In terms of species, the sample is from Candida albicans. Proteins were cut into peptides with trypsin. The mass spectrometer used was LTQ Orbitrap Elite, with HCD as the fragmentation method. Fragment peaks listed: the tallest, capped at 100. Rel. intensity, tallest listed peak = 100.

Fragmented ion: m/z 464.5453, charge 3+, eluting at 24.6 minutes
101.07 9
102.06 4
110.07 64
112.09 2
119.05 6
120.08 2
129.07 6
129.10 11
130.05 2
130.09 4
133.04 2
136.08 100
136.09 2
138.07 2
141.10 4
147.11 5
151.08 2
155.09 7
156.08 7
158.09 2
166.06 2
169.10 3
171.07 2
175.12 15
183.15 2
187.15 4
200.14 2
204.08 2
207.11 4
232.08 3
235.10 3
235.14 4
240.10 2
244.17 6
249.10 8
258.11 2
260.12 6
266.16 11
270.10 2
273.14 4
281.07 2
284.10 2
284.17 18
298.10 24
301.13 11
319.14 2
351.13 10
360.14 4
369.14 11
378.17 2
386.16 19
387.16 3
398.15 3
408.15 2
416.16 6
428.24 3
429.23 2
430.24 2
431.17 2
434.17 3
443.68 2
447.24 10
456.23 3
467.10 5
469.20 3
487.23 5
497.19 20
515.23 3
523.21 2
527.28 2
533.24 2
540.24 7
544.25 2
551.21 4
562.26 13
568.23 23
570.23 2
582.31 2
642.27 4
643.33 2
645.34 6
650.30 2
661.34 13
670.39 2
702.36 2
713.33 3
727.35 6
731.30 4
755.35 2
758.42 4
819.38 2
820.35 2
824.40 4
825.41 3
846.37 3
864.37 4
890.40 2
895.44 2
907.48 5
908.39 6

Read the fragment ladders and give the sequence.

The neutral mass is 1390.614 Da for the 3+ precursor at m/z 464.5453.

In the y series, reading runs from the C-terminus and begins at water plus a proton (19.018):
y1 147.11: +128.09 = K
y2 284.17: +137.06 = H
y3 447.24: +163.07 = Y
y4 562.26: +115.02 = D
y5 661.34: +99.08 = V
y6 824.40: +163.06 = Y
y7 895.44: +71.04 = A
What remains between the final y ion and the whole peptide (MH+)? 496.18 = a gap, not read here

Stepping through the b ions from the N-terminus, beginning from a proton (1.007):
b2 298.10: +297.09 = a mass that would fit C(+57.02) + H
b3 369.14: +71.04 = A
b4 497.19: +128.05 = Q
b5 568.23: +71.04 = A
b6 731.30: +163.07 = Y

Result: [297.09]AQAYVDYHK, incomplete where a mass is shown.

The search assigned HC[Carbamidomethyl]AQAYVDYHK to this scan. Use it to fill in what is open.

Gap 297.09 -> HC[Carbamidomethyl] (297.090)
Total: 1390.609 Da calculated, 1390.614 Da from the precursor.

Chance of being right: 0.99
Fragment ions:
136.08,immonium Y
110.07,immonium H
298.10,b2
568.23,b5
497.19,b4
284.17,y2
562.26,y4
661.34,y5
266.16,y2-H2O
301.13,YH internal
369.14,b3
129.10,y1-H2O
447.24,y3
351.13,b3-H2O
101.07,immonium Q
249.10,b4^2+
540.24,a5
416.16,DYH internal
147.11,y1
551.21,b5-NH3
731.30,b6
130.09,y1-NH3
273.14,YH-CO internal
360.14,C[Carbamidomethyl]AQ internal
824.40,y6
515.23,VDYH internal
232.08,C[Carbamidomethyl]A internal
469.20,a4
544.25,y4-H2O
643.33,y5-H2O
895.44,y7
378.17,YVD internal
270.10,a2
204.08,C[Carbamidomethyl]A-CO internal
431.17,C[Carbamidomethyl]AQA internal
240.10,b4-H2O^2+
429.23,y3-H2O
133.04,immonium C(cam)